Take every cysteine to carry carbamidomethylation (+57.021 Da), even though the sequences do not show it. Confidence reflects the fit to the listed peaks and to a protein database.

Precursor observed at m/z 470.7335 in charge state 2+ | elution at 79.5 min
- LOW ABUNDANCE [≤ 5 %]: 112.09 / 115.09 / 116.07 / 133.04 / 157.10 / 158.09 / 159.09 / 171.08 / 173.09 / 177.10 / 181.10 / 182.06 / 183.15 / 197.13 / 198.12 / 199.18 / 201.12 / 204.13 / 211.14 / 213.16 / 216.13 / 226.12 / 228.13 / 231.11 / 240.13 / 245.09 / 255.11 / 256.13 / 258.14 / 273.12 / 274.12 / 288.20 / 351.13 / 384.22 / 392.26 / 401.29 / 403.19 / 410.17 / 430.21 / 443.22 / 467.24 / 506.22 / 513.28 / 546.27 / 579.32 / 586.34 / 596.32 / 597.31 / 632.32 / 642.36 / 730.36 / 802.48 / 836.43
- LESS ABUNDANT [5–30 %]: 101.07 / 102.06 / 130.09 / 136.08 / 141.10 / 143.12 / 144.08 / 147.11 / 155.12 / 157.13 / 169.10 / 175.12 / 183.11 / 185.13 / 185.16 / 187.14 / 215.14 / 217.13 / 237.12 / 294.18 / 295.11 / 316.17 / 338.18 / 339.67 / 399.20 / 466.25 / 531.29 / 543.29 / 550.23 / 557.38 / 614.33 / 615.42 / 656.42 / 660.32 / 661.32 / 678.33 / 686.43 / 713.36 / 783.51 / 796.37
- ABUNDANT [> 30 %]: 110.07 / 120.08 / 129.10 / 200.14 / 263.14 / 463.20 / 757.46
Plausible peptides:
  KSPAFM[+15.9949]PF [95%]
Formula: C45H65N9O11S; Monoisotopic mass: 939.4524 Da; Source protein: Cytochrome P450 2F2 (Cyp2f2, P33267); Organism: Mus musculus; Measured neutral mass: 939.452 Da; Termini: one end was not made by the enzyme; Residues whose order the peaks leave open: K1-S2, P3-A4, P7-F8
Assigned peaks:
120.08: immonium F
198.12: b2-H2O
216.13: b2
256.13: internal SPA
263.14: y2
316.17: internal PAF
339.67: b6 2+
384.22: b4
403.19: internal SPAF
410.17: y3
463.20: internal PAFM[+15.9949]
513.28: b5-H2O
531.29: b5
614.33: b6-CH4SO
660.32: b6-H2O
678.33: b6

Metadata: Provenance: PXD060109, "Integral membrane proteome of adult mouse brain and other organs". The sample derives from Mus musculus. Sample conditions: genotype: wild type; material: lung; extract: integral membrane fraction (carbonate-extracted); time: adult. Peptides were produced with trypsin as the protease.